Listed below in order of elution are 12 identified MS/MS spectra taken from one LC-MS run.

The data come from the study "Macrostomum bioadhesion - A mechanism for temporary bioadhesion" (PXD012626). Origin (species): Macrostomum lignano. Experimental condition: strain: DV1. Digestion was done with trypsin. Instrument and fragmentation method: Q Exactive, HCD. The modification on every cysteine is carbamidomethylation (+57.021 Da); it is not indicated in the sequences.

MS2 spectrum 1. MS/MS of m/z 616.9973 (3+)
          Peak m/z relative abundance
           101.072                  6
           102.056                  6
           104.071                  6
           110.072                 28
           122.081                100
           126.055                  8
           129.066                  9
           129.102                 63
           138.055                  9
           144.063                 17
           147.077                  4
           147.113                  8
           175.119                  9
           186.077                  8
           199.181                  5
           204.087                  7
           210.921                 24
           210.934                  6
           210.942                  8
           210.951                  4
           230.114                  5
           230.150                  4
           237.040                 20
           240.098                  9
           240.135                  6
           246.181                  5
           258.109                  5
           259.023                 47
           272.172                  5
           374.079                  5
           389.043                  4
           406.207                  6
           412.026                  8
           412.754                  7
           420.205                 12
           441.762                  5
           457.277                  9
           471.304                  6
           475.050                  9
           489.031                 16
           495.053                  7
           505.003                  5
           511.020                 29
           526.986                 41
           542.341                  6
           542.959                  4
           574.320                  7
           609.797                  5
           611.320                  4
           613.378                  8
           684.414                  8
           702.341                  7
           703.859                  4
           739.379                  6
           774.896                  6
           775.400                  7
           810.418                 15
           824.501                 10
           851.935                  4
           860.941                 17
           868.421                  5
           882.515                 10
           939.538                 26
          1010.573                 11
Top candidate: KTAAASGDHAGPTAAAAKPR - near certain
Precursor neutral mass: 1847.970 Da
Ions assigned: y1+ 175.119 | y2+ 272.172 | y4+ 471.304 | y5+ 542.341 | y6+ 613.378 | y7+ 684.414 | y9+ 882.515 | y9++ 441.762 | y10+ 939.538 | y11+ 1010.573 | y12++ 574.320 | y15++ 703.859 | y16++ 739.379 | y17++ 774.896 | y18++ 810.418 | y19++ 860.941 | b2+ 230.150 | b8+ 702.341 | b9++ 420.205 | y19-H2O++ 851.935 | b14-H2O++ 609.797 | parent-NH3+++ 611.320 | int(AAS) 230.114 | imm(H) 110.072 | y17++ isotope 775.400

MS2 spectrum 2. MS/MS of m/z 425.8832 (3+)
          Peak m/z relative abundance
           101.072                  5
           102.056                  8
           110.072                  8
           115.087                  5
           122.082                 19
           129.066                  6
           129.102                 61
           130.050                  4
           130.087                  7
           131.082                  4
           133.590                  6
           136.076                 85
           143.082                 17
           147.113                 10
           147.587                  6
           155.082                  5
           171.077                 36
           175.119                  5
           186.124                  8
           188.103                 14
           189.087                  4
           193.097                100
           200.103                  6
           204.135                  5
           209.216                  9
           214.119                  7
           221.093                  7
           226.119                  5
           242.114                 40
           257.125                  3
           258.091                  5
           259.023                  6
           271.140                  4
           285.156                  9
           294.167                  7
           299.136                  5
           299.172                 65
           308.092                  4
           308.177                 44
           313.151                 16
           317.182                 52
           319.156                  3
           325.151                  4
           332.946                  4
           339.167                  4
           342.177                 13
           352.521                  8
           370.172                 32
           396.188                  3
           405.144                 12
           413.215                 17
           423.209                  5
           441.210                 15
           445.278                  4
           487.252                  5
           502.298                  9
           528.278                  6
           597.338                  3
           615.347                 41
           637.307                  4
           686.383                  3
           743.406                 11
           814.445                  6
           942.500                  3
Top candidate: GYP(+15.99)GAAGAP(+15.99)GKP(+15.99)GK - very likely
Precursor neutral mass: 1274.628 Da
Ions assigned: y1+ 147.113 | y2+ 204.135 | y3+ 317.182 | y4+ 445.278 | y5+ 502.298 | y6+ 615.347 | y6++ 308.177 | y7+ 686.383 | y8+ 743.406 | y9+ 814.445 | y11+ 942.500 | y12++ 528.278 | y12+++ 352.521 | b2+ 221.093 | y1-H2O+ 129.102 | y1-NH3+ 130.087 | y2-H2O+ 186.124 | y3-H2O+ 299.172 | a2+ 193.097 | int(GA-CO) 101.072 | int(AA-CO) 115.087 | int(GA) 129.066 | int(AA) 143.082 | int(P(+15.99)G) 171.077 | int(GAA) 200.103 | int(P(+15.99)GA) 242.114 | int(GAAG) 257.125 | int(AAGA) 271.140 | int(GAP(+15.99)G) 299.136 | int(P(+15.99)GAA) 313.151 | int(P(+15.99)GAAG) 370.172 | int(P(+15.99)GAAGA) 441.210 | imm(Y) 136.076

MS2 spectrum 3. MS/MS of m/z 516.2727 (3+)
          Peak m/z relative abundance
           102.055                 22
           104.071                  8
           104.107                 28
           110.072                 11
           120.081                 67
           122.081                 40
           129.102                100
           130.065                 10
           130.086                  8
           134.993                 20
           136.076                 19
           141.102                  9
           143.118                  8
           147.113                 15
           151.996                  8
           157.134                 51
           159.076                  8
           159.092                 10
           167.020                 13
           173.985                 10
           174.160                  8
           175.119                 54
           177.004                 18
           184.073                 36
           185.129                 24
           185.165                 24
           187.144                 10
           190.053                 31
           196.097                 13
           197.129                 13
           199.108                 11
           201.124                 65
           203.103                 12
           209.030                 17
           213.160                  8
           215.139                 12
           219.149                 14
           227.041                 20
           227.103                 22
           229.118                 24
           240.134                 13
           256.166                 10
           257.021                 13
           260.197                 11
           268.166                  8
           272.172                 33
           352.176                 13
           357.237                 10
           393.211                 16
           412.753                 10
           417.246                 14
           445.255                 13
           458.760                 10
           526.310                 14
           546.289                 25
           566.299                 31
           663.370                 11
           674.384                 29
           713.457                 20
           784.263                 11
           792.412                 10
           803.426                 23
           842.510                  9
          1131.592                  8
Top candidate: ALTEPEIEHHLTR at M+1 - near certain
Precursor neutral mass: 1545.796 Da (M+1 peak)
Ions assigned: y1+ 175.119 | y4+ 526.310 | y5+ 663.370 | y6+ 792.412 | y9+ 1131.592 | y9++ 566.299 | b2+ 185.129 | b3-H2O+ 268.166 | a2+ 157.134 | imm(E) 102.055 | imm(H) 110.072

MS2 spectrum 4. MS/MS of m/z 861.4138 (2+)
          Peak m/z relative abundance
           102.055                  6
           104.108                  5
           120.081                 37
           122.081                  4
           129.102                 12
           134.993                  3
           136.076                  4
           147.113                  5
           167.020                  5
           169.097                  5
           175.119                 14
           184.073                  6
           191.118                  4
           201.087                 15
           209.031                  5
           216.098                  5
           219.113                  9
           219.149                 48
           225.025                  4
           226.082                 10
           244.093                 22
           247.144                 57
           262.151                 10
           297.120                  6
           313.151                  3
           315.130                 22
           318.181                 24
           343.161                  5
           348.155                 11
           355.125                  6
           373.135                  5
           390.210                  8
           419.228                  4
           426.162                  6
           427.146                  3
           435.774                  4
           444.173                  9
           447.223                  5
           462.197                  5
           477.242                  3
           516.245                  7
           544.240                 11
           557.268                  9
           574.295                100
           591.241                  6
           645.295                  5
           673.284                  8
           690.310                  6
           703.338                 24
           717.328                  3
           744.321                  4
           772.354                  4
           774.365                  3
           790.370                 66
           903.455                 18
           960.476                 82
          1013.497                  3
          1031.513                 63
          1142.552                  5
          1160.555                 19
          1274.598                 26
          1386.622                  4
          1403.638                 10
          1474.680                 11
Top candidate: VFAENEAGLSEPSGASR at M+1 - near certain
Precursor neutral mass: 1720.813 Da (M+1 peak)
Ions assigned: y1+ 175.119 | y2+ 262.151 | y4+ 390.210 | y5+ 477.242 | y6+ 574.295 | y7+ 703.338 | y8+ 790.370 | y9+ 903.455 | y10+ 960.476 | y11+ 1031.513 | y12+ 1160.555 | y13+ 1274.598 | y14+ 1403.638 | y15+ 1474.680 | b2+ 247.144 | b3+ 318.181 | b4+ 447.223 | b6+ 690.310 | y6-NH3+ 557.268 | y8-H2O+ 772.354 | y11-H2O+ 1013.497 | y12-H2O+ 1142.552 | y14-NH3+ 1386.622 | b5-NH3+ 544.240 | b6-NH3+ 673.284 | b7-NH3+ 744.321 | a2+ 219.149 | a4+ 419.228 | int(FA-CO) 191.118 | int(AE) 201.087 | int(SGA) 216.098 | int(FA) 219.113 | int(EN-H2O) 226.082 | int(EN) 244.093 | int(AEN-H2O) 297.120 | int(PSGA) 313.151 | int(AEN) 315.130 | int(FAE) 348.155 | int(ENE-H2O) 355.125 | int(ENE) 373.135 | int(AENE) 444.173 | int(FAEN) 462.197 | imm(E) 102.055 | imm(F) 120.081

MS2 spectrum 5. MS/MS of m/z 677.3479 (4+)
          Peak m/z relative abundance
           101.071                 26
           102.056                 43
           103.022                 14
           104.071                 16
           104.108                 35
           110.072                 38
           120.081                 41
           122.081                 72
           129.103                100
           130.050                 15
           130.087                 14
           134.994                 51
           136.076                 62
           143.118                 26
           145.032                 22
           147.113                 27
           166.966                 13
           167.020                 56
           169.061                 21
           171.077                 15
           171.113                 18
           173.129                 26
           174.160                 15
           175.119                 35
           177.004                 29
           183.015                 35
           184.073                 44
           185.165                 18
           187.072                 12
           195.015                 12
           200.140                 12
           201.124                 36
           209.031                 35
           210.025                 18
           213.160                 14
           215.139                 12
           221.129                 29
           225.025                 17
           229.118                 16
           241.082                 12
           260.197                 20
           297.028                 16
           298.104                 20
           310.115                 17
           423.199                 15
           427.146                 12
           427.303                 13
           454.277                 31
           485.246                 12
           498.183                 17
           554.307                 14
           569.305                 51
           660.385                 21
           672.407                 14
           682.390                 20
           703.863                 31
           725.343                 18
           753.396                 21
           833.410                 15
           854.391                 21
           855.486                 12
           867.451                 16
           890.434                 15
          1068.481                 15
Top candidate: EGEEAKVEVDLVNRDPNQLN(+0.98)GHLK at M+2 - very likely
Precursor neutral mass: 2705.362 Da (M+2 peak)
Ions assigned: y1+ 147.113 | y2+ 260.197 | y4+ 454.277 | y5+ 569.305 | y6+ 682.390 | y12++ 703.863 | y13++ 753.396 | y15++ 867.451 | b2+ 187.072 | y1-H2O+ 129.103 | y1-NH3+ 130.087 | b2-H2O+ 169.061 | b3-H2O+ 298.104 | b4-H2O+ 427.146 | b5-H2O+ 498.183 | b7-H2O+ 725.343 | b8-H2O+ 854.391 | b10-H2O+ 1068.481 | b15-H2O++ 833.410 | a1+ 102.056 | int(N(+0.98)GH) 310.115 | int(LN(+0.98)GH) 423.199 | int(VNRD) 485.246 | imm(Q) 101.071 | imm(H) 110.072

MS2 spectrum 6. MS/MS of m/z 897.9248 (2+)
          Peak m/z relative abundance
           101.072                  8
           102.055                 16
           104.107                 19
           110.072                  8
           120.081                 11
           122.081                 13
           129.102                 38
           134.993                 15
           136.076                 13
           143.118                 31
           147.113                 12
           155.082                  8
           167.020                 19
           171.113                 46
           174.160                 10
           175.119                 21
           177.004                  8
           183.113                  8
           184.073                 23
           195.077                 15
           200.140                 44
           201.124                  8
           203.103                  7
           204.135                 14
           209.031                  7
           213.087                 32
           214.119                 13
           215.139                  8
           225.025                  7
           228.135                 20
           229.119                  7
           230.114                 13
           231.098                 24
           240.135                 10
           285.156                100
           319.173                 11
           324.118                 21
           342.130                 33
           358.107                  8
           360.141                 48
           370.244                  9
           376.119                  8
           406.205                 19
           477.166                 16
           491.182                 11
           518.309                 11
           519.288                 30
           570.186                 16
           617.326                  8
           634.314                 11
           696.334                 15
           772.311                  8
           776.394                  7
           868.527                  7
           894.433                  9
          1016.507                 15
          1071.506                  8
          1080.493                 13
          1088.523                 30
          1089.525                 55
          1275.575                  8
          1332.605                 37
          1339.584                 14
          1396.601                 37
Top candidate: AVNIGGSDGEM(+15.99)LDLSGSR at M+1 - near certain
Precursor neutral mass: 1793.835 Da (M+1 peak)
Ions assigned: y1+ 175.119 | y3+ 319.173 | y4+ 406.205 | y5+ 519.288 | y6+ 634.314 | y8+ 894.433 | y10+ 1080.493 | y13+ 1339.584 | y14+ 1396.601 | b2+ 171.113 | b3+ 285.156 | y10-CH4SO+ 1016.507 | y13-CH4SO+ 1275.575 | y14-CH4SO+ 1332.605 | b8-H2O+ 696.334 | a2+ 143.118 | int(IGG) 228.135 | imm(E) 102.055

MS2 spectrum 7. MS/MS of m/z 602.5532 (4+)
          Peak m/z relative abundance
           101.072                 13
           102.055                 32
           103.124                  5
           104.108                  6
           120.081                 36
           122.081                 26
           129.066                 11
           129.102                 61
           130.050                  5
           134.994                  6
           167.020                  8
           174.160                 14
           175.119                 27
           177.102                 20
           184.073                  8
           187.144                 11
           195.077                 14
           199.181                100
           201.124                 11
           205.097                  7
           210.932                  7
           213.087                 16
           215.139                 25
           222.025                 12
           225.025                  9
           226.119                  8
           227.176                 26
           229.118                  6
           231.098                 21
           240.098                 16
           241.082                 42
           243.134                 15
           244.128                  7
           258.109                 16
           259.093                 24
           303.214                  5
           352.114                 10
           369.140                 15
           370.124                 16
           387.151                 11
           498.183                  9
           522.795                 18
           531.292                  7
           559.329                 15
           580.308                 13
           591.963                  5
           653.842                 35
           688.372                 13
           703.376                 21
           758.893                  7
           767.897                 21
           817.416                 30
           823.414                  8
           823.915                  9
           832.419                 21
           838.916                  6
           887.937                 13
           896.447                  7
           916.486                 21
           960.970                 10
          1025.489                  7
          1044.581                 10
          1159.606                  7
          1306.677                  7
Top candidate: IIEEEQEEVFDKVEEQQKR at M+2 - near certain
Precursor neutral mass: 2406.184 Da (M+2 peak)
Ions assigned: y1+ 175.119 | y2+ 303.214 | y4+ 559.329 | y5+ 688.372 | y6+ 817.416 | y7+ 916.486 | y8+ 1044.581 | y8++ 522.795 | y9+ 1159.606 | y9++ 580.308 | y10+ 1306.677 | y10++ 653.842 | y11++ 703.376 | y12++ 767.897 | y13++ 832.419 | y14++ 896.447 | y15++ 960.970 | y16++ 1025.489 | b2+ 227.176 | y12-H2O++ 758.893 | y13-H2O++ 823.414 | y14-NH3++ 887.937 | a2+ 199.181 | int(EV-CO) 201.124 | int(IE-CO) 215.139 | int(EV) 229.118 | int(EE-CO) 231.098 | int(EQ-H2O) 240.098 | int(EE-H2O) 241.082 | int(IE) 243.134 | int(DK) 244.128 | int(EQ) 258.109 | int(EE) 259.093 | int(EEQ-H2O) 369.140 | int(EEQ) 387.151 | imm(Q) 101.072 | imm(E) 102.055 | imm(F) 120.081 | y13-H2O++ isotope 823.915

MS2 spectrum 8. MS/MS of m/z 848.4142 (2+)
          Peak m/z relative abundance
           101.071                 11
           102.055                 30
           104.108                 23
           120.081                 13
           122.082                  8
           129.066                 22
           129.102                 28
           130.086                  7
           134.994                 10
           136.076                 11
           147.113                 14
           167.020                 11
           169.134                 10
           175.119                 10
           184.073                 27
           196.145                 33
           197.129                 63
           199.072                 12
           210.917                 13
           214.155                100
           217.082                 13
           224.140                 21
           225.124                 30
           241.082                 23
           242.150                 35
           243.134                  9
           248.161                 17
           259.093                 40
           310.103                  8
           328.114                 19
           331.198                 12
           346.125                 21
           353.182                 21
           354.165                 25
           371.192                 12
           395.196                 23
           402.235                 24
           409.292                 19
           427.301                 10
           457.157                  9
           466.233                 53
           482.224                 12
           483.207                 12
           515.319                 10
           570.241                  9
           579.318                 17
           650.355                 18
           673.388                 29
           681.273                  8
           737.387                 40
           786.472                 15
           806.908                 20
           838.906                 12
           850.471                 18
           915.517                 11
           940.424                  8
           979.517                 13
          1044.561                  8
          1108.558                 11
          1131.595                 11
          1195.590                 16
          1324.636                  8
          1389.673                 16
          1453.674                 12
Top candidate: QIEESEEISAIAM(+15.99)TK at M+1 - near certain
Precursor neutral mass: 1694.814 Da (M+1 peak)
Ions assigned: y1+ 147.113 | y2+ 248.161 | y3+ 395.196 | y4+ 466.233 | y5+ 579.318 | y6+ 650.355 | y7+ 737.387 | y8+ 850.471 | y9+ 979.517 | y10+ 1108.558 | y11+ 1195.590 | y12+ 1324.636 | y13+ 1453.674 | b2+ 242.150 | b3+ 371.192 | y1-H2O+ 129.102 | y1-NH3+ 130.086 | y3-CH4SO+ 331.198 | y4-CH4SO+ 402.235 | y5-CH4SO+ 515.319 | y7-CH4SO+ 673.388 | y8-CH4SO+ 786.472 | y9-CH4SO+ 915.517 | y10-CH4SO+ 1044.561 | y11-CH4SO+ 1131.595 | y13-CH4SO+ 1389.673 | b2-H2O+ 224.140 | b2-NH3+ 225.124 | b3-H2O+ 353.182 | b3-NH3+ 354.165 | b4-H2O+ 482.224 | b4-NH3+ 483.207 | b5-NH3+ 570.241 | b8-H2O+ 940.424 | a1+ 101.071 | a2+ 214.155 | parent-H2O++ 838.906 | int(ES-H2O) 199.072 | int(ES) 217.082 | int(EE-H2O) 241.082 | int(IE) 243.134 | int(EE) 259.093 | int(EES-H2O) 328.114 | int(EES) 346.125 | imm(E) 102.055

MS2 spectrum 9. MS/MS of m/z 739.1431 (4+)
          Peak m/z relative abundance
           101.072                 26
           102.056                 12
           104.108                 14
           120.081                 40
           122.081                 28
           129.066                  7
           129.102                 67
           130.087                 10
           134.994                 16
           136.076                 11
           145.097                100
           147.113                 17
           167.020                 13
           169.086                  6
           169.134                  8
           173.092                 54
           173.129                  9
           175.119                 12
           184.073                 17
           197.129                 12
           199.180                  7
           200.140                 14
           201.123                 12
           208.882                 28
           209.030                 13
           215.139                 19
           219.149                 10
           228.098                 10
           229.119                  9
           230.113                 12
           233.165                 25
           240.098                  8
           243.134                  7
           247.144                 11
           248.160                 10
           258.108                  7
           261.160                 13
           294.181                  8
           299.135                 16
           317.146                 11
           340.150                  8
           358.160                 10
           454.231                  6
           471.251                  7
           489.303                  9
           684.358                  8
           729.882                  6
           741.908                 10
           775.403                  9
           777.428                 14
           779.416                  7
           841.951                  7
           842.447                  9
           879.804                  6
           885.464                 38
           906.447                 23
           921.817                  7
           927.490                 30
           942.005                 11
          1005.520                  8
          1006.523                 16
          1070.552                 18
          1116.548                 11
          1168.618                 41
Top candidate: TAGSTAKPVQEISEAGGRWTIKTTSTFK at M+1 - very likely
Precursor neutral mass: 2952.543 Da (M+1 peak)
Ions assigned: y1+ 147.113 | y2+ 294.181 | y6+ 684.358 | y13++ 741.908 | y14++ 777.428 | y15++ 841.951 | y16++ 885.464 | y17++ 942.005 | y18++ 1006.523 | y21++ 1168.618 | y21+++ 779.416 | y26+++ 927.490 | b2+ 173.092 | b3+ 230.113 | b4+ 317.146 | b10++ 471.251 | b11+ 1070.552 | y1-H2O+ 129.102 | y1-NH3+ 130.087 | b4-H2O+ 299.135 | a2+ 145.097 | int(AG) 129.066 | int(PV-CO) 169.134 | int(IS-CO) 173.129 | int(PV) 197.129 | int(AK) 200.140 | int(IS) 201.123 | int(TI) 215.139 | int(QE-H2O) 240.098 | int(EI) 243.134 | int(QE) 258.108 | int(PVQE) 454.231 | imm(Q) 101.072 | imm(E) 102.056 | imm(F) 120.081 | y15++ isotope 842.447

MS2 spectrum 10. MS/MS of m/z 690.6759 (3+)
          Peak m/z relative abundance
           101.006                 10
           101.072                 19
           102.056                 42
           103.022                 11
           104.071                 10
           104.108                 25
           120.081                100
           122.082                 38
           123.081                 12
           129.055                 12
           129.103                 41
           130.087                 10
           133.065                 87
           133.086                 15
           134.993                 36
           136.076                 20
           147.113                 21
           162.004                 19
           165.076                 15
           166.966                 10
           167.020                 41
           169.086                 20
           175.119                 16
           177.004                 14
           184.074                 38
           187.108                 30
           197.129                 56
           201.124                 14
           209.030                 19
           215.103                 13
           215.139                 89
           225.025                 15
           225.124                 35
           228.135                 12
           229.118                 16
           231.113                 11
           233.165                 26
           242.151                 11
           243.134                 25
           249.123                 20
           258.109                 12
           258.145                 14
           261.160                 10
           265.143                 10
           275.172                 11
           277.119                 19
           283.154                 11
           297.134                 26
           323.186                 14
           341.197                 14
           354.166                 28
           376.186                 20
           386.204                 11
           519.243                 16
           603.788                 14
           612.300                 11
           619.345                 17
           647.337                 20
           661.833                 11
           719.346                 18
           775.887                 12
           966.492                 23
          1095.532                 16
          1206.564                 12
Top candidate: ELEFLDVQEGYVKDEQK at M+1 - near certain
Precursor neutral mass: 2069.006 Da (M+1 peak)
Ions assigned: y1+ 147.113 | y2+ 275.172 | y5+ 647.337 | y8+ 966.492 | y9+ 1095.532 | y10++ 612.300 | y11++ 661.833 | y12++ 719.346 | b2+ 243.134 | b4+ 519.243 | b13++ 775.887 | y1-H2O+ 129.103 | y1-NH3+ 130.087 | y2-NH3+ 258.145 | y3-H2O+ 386.204 | y10-NH3+ 1206.564 | y10-NH3++ 603.788 | b2-H2O+ 225.124 | b3-H2O+ 354.166 | a1+ 102.056 | a2+ 215.139 | int(FLD) 376.186 | imm(Q) 101.072 | imm(F) 120.081 | imm(Y) 136.076

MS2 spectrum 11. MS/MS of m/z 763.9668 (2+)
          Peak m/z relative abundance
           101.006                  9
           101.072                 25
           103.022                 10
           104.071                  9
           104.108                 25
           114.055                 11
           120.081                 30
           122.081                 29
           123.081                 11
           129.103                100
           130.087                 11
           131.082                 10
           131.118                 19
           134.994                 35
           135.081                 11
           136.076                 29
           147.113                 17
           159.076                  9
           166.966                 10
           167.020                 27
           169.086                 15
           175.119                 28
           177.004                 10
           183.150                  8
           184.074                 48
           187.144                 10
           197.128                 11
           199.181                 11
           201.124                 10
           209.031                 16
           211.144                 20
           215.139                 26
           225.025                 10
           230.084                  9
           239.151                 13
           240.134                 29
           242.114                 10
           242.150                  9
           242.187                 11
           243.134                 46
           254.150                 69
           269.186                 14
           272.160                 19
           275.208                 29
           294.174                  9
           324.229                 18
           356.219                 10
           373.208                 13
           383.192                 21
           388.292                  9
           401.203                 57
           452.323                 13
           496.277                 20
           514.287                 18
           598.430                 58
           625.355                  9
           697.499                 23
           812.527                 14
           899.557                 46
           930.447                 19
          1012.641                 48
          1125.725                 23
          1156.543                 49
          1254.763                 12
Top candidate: GTIEILSDVPLIKK at M+1 - near certain
Precursor neutral mass: 1525.919 Da (M+1 peak)
Ions assigned: y1+ 147.113 | y2+ 275.208 | y3+ 388.292 | y5+ 598.430 | y6+ 697.499 | y7+ 812.527 | y8+ 899.557 | y9+ 1012.641 | y10+ 1125.725 | y11+ 1254.763 | b2+ 159.076 | b3+ 272.160 | b4+ 401.203 | b5+ 514.287 | y1-H2O+ 129.103 | y1-NH3+ 130.087 | b3-H2O+ 254.150 | b4-H2O+ 383.192 | b5-H2O+ 496.277 | a2+ 131.082 | a4+ 373.208 | int(PLI) 324.229 | int(IEI) 356.219 | int(PLIK) 452.323

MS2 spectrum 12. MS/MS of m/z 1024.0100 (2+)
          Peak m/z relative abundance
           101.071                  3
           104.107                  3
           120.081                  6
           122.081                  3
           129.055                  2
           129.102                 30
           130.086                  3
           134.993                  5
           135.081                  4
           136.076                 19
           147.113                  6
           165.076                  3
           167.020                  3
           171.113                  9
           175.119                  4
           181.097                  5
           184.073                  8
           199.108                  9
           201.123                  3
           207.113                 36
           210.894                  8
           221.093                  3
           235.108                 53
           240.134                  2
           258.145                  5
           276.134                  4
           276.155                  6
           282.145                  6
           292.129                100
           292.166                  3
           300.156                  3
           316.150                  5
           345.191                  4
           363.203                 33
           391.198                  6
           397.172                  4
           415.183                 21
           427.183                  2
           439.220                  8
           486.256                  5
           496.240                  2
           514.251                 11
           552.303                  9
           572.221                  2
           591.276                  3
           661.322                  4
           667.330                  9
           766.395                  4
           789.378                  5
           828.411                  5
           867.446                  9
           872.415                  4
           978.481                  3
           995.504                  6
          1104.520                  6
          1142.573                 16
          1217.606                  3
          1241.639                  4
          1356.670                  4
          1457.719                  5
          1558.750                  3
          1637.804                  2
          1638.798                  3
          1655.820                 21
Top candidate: AYGVPTTDVFQTVDLYEK at M+1 - near certain
Precursor neutral mass: 2046.005 Da (M+1 peak)
Ions assigned: y1+ 147.113 | y2+ 276.155 | y3+ 439.220 | y4+ 552.303 | y5+ 667.330 | y6+ 766.395 | y7+ 867.446 | y8+ 995.504 | y9+ 1142.573 | y10+ 1241.639 | y11+ 1356.670 | y12+ 1457.719 | y13+ 1558.750 | y14+ 1655.820 | y14++ 828.411 | b2+ 235.108 | b3+ 292.129 | b4+ 391.198 | y1-H2O+ 129.102 | y1-NH3+ 130.086 | y2-H2O+ 258.145 | y8-NH3+ 978.481 | y14-H2O+ 1637.804 | y14-NH3+ 1638.798 | a2+ 207.113 | a4+ 363.203 | int(PT-CO) 171.113 | int(PT-H2O) 181.097 | int(PT) 199.108 | int(TV) 201.123 | int(YG) 221.093 | int(FQ) 276.134 | int(PTT-H2O) 282.145 | int(PTT) 300.156 | int(TDV) 316.150 | int(PTTD) 415.183 | int(PTTDV) 514.251 | int(PTTDVF) 661.322 | imm(Q) 101.071 | imm(F) 120.081 | imm(Y) 136.076